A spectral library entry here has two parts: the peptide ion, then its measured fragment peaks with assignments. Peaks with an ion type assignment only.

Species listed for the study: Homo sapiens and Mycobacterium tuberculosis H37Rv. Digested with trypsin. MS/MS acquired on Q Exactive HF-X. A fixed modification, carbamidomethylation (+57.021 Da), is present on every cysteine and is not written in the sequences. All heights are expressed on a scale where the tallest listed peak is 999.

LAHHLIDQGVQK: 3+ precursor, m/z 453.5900
674.348|381 [y6];
572.336|399 [b5];
542.294|267 [y5-NH3];
519.292|298 [y9++];
459.248|376 [b4];
431.260|410 [y4];
275.172|196 [y2];
258.145|428 [y2-NH3];
257.161|358 [y2-H2O];
157.134|380 [a2];
147.113|416 [y1];
130.086|216 [y1-NH3];
129.102|721 [y1-H2O];
110.072|999 [imm H];
101.071|296 [imm Q]
How sure: firm

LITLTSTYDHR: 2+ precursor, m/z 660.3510
1093.526|696 [y9];
992.476|305 [y8];
879.393|748 [y7];
778.348|374 [y6];
691.315|175 [y5];
328.223|244 [b3];
312.177|999 [y2];
310.213|213 [b3-H2O];
227.175|460 [b2];
215.139|249 [int IT];
199.180|795 [a2];
187.144|267 [int IT-CO];
175.119|739 [y1];
136.076|627 [imm Y];
110.072|415 [imm H]
How sure: firm

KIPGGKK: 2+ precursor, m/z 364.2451
599.387|175 [y6];
486.304|999 [y5];
469.278|53 [y5-NH3];
389.251|41 [y4];
355.731|28 [precursor-NH3++];
243.655|157 [y5++];
242.187|50 [b2];
225.160|42 [b2-NH3];
224.176|48 [b2-H2O];
212.104|22 [int PGG];
147.113|26 [y1];
130.087|21 [y1-NH3];
129.102|949 [y1-H2O];
101.108|32 [a1]
How sure: firm